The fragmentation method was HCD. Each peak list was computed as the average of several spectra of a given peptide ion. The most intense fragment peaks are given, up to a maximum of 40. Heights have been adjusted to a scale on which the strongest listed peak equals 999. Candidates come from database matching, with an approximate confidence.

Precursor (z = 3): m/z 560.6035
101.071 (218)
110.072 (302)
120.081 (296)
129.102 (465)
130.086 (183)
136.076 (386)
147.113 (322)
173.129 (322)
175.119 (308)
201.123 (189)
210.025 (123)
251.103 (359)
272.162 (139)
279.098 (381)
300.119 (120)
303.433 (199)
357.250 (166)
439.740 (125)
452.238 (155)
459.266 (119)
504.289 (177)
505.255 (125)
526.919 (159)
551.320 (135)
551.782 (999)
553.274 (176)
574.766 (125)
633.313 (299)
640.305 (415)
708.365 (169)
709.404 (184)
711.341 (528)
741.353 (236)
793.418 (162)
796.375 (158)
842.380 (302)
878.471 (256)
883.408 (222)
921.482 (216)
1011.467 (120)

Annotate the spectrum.
y1 at 175.12, y4 at 505.26, y6 at 633.31, y7 at 796.38, y8 at 883.41, y9 at 1011.47, y10²⁺ at 574.77, y13²⁺ at 741.35, y14³⁺ at 526.92, imm Q at 101.07, imm H at 110.07, imm Y at 136.08

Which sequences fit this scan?
#1 TPGIYHQSYGAC(cam)LGR | very high, 99%